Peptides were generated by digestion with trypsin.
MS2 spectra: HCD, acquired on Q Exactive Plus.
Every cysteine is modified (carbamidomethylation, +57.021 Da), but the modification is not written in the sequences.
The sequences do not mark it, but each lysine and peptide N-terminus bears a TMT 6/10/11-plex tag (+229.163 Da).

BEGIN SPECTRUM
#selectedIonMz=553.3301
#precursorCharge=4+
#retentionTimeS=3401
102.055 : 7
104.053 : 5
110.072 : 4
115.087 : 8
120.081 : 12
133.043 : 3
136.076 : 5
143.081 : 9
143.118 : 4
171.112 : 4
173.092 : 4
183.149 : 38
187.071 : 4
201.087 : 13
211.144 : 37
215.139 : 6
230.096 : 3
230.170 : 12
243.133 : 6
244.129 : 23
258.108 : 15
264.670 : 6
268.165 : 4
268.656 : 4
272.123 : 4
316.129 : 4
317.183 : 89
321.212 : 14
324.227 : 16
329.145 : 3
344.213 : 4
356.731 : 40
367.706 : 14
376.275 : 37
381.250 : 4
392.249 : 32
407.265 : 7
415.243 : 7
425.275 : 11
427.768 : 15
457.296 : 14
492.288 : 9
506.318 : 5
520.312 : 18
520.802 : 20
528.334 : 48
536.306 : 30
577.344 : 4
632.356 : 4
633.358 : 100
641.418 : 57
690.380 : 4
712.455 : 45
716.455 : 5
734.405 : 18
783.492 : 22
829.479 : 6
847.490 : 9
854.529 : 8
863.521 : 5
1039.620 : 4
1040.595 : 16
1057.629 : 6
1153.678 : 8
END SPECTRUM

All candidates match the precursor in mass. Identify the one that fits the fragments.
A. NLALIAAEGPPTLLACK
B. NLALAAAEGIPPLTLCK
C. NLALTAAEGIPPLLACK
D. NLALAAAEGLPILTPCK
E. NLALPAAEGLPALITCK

NLALAAAEGLPILTPCK, choice D.

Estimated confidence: 99%
Annotation: imm. E at 102.055; AA-CO internal at 115.087; imm. C(cam) at 133.043; AA internal at 143.081; GL-CO internal at 143.118; GL internal at 171.112; AE-CO internal at 173.092; LP-CO internal at 183.149; EG internal at 187.071; AE internal at 201.087; LP internal at 211.144; LT internal at 215.139; whole tag at 230.170; AEG internal at 258.108; GLP internal at 268.165; y2++ at 268.656; AAE internal at 272.123; y3++ at 317.183; LPI internal at 324.227; AAEG internal at 329.145; b1 at 344.213; y4++ at 367.706; y1 at 376.275; GLPI internal at 381.250; y5-H2O++ at 415.243; PILT internal at 425.275; b2 at 457.296; y7-H2O++ at 520.312; y7-NH3++ at 520.802; b3 at 528.334; y2 at 536.306; y8-NH3++ at 577.344; y3 at 633.358; b4 at 641.418; b5 at 712.455; y4 at 734.405; b6 at 783.492; y5-H2O at 829.479; y5 at 847.490; b7 at 854.529; y7-H2O at 1039.620; b9 at 1040.595; y7 at 1057.629; b10 at 1153.678